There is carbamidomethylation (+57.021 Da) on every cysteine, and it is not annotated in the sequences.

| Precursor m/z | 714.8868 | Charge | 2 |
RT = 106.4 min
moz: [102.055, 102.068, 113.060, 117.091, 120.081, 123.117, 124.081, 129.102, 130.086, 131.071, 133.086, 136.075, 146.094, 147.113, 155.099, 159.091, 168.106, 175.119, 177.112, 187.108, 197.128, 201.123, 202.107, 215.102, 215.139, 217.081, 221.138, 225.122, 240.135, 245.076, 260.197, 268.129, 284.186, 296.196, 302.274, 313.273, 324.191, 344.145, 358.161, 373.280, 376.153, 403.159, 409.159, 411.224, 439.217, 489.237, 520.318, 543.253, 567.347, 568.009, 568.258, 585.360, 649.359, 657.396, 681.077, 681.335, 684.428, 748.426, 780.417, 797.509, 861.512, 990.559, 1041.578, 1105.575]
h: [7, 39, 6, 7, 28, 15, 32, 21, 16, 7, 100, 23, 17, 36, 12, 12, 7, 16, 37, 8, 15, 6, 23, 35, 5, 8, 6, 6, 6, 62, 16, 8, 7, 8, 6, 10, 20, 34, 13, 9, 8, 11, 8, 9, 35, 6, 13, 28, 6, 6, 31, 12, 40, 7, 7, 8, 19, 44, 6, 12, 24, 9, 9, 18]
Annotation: 147.113: y1, 260.197: y2, 373.280: y3, 520.318: y4, 649.359: y5, 748.426: y6, 861.512: y7, 990.559: y8, 1105.575: y9, 225.122: b2, 324.191: b3, 439.217: b4, 568.258: b5, 681.335: b6, 780.417: b7, 129.102: y1-H2O, 130.086: y1-NH3, 585.360: y5-CH4SO, 684.428: y6-CH4SO, 797.509: y7-CH4SO, 1041.578: y9-CH4SO, 197.128: a2, 296.196: a3, 411.224: a4, 344.145: internal-VDE, 358.161: internal-DEL, 376.153: internal-VEM[Oxidation], 489.237: internal-LVEM[Oxidation], 102.055: E immonium
Putative peptide: [Gln->pyro-Glu]-QIVDELVEM[Oxidation]ILK
How sure: high
Lower-ranked matches: -
PTMs: cyclisation to pyroglutamate on the N-terminus and oxidation on M9 | Molecular formula: C64H109N13O21S | Error: +0.6 ppm | Matched intensity: 45% | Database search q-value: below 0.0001 | Protein match: Pyrophosphate--fructose 6-phosphate 1-phosphotransferase (Esi_0286_0022, D7FV23) | Order taken from the database: Q1-I2

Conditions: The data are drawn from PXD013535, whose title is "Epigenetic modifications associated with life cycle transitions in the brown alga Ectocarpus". Source organism: Ectocarpus siliculosus. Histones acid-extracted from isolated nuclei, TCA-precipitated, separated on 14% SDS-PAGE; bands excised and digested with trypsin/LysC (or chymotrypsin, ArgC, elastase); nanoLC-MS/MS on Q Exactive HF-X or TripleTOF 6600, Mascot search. The sample: strain: Ec32; material: histones from isolated nuclei; extract: acid-extracted histones, SDS-PAGE gel band, protease digest. Protein digestion was performed with trypsin. Mass spectrometer Q Exactive HF-X, fragmentation HCD.